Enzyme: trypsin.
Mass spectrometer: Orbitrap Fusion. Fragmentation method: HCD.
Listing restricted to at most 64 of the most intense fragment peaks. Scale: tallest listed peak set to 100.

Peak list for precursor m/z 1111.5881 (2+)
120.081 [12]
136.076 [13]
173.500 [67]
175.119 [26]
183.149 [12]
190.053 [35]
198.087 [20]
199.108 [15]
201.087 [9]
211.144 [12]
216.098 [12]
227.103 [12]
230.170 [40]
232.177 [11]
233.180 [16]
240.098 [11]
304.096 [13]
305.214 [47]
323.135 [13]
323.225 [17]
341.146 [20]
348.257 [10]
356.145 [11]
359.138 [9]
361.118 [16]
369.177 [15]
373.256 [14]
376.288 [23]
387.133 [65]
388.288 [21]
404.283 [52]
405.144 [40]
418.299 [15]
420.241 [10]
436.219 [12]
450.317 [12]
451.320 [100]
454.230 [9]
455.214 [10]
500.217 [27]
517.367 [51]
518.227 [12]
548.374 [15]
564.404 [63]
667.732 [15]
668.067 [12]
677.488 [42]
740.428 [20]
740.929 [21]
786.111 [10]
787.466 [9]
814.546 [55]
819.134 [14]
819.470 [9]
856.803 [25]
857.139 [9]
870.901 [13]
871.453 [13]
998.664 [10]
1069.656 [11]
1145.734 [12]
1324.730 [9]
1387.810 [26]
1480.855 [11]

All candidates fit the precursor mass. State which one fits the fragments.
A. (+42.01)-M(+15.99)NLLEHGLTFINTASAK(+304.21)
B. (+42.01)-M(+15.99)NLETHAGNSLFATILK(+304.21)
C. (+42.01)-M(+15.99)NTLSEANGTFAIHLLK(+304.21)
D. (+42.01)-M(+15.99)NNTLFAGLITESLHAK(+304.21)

Option C. The b and y ion matches total 3 for A, 5 for B, 10 for C and 3 for D.

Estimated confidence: 99%
Peak annotations:
- y1+, 451.32
- y2+, 564.40
- y3+, 677.49
- y4+, 814.55
- y6+, 998.66
- y7+, 1145.73
- b1+, 190.05
- b2+, 304.10
- b3+, 405.14
- b4+, 518.23
- b2-CH4SO+, 240.10
- b3-CH4SO+, 341.15
- b3-H2O+, 387.13
- b4-CH4SO+, 454.23
- b4-H2O+, 500.22
- immonium F, 120.08
- tag ion, 305.21